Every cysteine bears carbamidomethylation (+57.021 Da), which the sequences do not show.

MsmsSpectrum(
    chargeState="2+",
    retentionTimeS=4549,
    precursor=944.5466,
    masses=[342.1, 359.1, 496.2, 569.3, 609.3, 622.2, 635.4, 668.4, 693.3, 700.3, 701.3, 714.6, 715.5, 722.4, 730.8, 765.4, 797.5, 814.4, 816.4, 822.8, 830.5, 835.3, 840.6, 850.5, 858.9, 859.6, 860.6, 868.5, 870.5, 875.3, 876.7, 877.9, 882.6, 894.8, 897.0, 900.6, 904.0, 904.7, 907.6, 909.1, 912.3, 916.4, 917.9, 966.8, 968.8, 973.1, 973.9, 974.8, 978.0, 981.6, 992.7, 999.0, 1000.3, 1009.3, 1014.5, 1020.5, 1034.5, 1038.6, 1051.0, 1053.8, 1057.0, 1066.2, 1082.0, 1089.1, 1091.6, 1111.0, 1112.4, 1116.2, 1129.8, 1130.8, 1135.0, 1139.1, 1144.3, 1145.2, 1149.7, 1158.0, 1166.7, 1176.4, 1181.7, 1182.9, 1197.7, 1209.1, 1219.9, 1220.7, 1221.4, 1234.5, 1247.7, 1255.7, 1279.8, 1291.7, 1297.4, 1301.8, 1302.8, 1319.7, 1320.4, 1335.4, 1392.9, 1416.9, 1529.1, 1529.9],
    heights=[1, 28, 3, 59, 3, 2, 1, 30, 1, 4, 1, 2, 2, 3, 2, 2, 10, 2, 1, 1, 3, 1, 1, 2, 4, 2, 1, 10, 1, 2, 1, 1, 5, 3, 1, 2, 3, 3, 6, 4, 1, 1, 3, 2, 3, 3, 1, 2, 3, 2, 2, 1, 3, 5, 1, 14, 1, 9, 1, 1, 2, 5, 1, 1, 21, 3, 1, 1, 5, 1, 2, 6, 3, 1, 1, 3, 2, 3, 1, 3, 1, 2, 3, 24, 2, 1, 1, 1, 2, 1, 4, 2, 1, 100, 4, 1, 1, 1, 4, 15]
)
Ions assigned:
359.1: y3+
496.2: b5+
569.3: y5+
609.3: b6+
668.4: y6+
722.4: b7+
797.5: y7+
830.5: y16++
868.5: y8+
907.6: b9+
992.7: a10+
1020.5: b10+
1038.6: y10+
1091.6: b11+
1166.7: y11+
1220.7: b12+
1279.8: y12+
1319.7: b13+
1529.9: b15+
Interpretation: [Formyl]-LSPAVLLQGLAEVPIPSR
Reliability: highly likely, 90%
Other possibilities: none
Elemental formula: C86H146N22O25
Monoisotopic mass: 1887.0829 Da
Intensity explained: 67%
Residues the ladder does not order: L1-S2, P3-V5, P14-I15, P16-R18

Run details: The study covers Mus musculus and Rattus norvegicus. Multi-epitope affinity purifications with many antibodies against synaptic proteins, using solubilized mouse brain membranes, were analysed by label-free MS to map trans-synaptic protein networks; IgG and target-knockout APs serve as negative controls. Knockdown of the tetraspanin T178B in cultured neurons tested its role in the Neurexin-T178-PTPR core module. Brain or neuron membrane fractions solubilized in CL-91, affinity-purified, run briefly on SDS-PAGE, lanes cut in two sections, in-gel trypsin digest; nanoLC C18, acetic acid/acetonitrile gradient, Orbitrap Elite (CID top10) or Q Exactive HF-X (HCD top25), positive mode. Conditions of this sample: material: brain membrane fraction; treatment: affinity purification with anti-TAFA2; method: Orbitrap Elite, CID top10. Cleavage enzyme: trypsin. Dissociation method: CID. Fragments were measured at unit resolution, so match them within 0.5 m/z.